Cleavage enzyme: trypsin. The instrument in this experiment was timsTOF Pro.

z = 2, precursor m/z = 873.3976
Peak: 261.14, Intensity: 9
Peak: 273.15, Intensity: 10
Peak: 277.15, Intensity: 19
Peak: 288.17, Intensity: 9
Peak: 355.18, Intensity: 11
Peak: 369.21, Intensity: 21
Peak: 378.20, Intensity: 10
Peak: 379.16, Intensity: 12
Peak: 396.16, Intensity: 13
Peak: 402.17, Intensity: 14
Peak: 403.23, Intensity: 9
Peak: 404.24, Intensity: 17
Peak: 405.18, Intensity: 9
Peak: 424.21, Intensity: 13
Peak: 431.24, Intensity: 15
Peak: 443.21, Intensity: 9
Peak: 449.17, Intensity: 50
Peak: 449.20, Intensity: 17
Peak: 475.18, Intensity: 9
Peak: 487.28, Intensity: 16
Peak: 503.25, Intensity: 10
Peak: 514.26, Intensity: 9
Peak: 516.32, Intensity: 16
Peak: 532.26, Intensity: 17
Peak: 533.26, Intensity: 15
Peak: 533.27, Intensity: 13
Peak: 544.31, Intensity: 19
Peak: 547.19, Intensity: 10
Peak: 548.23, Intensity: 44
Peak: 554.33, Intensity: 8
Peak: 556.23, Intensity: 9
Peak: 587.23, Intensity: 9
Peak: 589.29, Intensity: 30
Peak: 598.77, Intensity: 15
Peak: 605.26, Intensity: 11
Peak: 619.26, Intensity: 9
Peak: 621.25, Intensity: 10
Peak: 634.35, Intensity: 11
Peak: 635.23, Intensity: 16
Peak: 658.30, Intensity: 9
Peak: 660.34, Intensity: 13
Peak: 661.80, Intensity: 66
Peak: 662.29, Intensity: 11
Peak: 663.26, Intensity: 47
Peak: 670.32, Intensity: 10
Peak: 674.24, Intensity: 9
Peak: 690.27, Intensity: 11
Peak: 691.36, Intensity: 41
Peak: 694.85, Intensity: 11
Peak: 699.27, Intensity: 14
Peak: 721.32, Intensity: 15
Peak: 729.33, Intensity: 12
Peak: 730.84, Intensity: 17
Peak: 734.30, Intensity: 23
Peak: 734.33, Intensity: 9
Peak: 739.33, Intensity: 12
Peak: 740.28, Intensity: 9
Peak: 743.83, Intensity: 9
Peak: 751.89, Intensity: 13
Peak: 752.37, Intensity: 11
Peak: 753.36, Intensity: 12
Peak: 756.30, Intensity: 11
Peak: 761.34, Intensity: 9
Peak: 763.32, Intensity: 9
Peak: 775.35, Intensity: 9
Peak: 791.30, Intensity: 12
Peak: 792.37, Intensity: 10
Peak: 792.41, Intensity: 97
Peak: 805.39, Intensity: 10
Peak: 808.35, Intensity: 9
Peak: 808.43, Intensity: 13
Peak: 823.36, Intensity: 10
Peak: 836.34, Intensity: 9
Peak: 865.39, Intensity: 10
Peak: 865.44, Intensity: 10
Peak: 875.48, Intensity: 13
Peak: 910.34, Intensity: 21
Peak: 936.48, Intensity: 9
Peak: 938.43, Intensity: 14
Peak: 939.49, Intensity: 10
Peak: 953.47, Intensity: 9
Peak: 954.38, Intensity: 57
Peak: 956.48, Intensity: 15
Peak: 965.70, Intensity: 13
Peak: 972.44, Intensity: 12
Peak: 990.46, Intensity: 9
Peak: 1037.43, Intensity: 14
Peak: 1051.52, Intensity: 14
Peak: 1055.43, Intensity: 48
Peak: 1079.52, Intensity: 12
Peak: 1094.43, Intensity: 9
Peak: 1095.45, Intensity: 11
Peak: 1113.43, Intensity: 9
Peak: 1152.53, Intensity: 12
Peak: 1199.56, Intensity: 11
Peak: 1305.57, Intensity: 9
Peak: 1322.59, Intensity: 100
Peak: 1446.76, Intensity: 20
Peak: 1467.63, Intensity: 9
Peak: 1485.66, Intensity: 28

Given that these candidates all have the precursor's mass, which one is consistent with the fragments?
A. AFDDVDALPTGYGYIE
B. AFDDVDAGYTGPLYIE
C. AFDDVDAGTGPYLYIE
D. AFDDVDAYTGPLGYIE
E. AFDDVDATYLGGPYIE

AFDDVDAGYTGPLYIE, labeled B. The b and y ions that match come to 8 for A, 14 for B, 9 for C, 10 for D and 8 for E.

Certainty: very strong, 99%
Peak assignments: 261.14 -> y2, 369.21 -> int(TGPL), 379.16 -> int(GYTG), 424.21 -> y3, 449.17 -> b4, 548.23 -> b5, 634.35 -> y5, 663.26 -> b6, 691.36 -> y6, 734.30 -> b7, 763.32 -> a8, 791.30 -> b8, 792.41 -> y7, 954.38 -> b9, 1037.43 -> b10-18, 1055.43 -> b10, 1094.43 -> b11-18, 1322.59 -> b13, 1467.63 -> b14-18, 1485.66 -> b14